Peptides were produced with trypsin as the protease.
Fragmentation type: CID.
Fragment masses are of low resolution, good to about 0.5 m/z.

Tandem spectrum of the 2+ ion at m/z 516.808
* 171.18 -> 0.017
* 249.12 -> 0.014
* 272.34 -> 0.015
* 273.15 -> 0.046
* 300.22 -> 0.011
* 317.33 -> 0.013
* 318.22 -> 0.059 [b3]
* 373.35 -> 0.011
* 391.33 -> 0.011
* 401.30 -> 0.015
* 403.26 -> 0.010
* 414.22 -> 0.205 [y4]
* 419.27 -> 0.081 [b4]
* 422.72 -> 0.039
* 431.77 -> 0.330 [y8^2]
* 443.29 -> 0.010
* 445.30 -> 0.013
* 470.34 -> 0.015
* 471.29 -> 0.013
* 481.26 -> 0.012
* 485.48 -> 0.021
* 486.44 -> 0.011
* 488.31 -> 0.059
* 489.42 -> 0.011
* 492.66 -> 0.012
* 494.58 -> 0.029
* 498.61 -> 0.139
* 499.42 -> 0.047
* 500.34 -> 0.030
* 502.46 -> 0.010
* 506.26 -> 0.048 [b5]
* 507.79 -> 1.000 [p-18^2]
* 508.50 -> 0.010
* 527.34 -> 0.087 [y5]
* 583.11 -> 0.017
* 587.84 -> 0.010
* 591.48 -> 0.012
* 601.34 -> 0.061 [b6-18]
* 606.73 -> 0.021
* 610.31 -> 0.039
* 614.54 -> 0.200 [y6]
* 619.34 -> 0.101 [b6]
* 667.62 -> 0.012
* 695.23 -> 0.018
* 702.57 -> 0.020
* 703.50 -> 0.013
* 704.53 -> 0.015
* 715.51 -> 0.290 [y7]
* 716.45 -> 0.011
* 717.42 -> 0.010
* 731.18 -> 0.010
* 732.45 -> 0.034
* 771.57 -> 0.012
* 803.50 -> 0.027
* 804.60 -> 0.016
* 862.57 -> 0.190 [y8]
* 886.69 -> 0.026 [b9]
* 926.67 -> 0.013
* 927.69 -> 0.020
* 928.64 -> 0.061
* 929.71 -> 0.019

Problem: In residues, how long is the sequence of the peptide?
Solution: It has 10 residues.

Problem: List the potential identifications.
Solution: GLFTSIPGLK
Estimated probability: 99%
Other contenders: nothing close

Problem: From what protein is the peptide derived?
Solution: Acetoin:2,6-dichlorophenolindophenol oxidoreductase subunit beta (acoB, O34591), residues 148 to 157.

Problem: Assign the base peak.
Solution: You are looking at p-18^2 at m/z 507.79, which corresponds to the whole peptide after loss of water.

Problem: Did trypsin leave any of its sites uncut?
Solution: Zero.